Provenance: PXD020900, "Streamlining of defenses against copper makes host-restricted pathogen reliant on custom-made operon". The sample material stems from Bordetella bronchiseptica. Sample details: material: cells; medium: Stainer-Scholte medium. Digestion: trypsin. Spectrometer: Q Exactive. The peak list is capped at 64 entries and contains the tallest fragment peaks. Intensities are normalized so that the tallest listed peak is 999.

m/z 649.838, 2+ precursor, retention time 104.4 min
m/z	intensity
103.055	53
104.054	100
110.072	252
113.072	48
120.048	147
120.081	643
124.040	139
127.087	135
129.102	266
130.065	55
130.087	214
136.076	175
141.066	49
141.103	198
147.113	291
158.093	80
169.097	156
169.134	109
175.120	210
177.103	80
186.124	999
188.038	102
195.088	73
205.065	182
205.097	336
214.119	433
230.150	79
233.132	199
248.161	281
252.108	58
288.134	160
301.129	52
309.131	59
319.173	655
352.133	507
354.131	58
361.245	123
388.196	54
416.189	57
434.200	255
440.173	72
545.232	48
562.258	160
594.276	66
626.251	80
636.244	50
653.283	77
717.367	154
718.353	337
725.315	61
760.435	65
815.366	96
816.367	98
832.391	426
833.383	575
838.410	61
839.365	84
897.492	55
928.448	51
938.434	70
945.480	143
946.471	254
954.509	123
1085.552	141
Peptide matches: {"NVMGHNWVLTK": "99%"}
PTMs: none
Chemical formula: C58H91N17O15S
Share of listed intensity explained: 33%
Bond coverage: 9 of 10
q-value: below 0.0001
Measured neutral mass: 1297.661 Da
Stretches of unproven order: N1-V2
Peak identities: 104.05 is Imm-M; 110.07 is Imm-H; 129.10 is y_1-H2O; 130.09 is y_1-NH3; 147.11 is y_1; 186.12 is a_2; 214.12 is b_2; 230.15 is y_2-H2O; 248.16 is y_2; 309.13 is internal GHN; 361.25 is y_3; 440.17 is internal MGHN; 653.28 is b_6; 760.44 is y_6; 839.37 is b_7; 897.49 is y_7; 938.43 is b_8; 954.51 is y_8; 1085.55 is y_9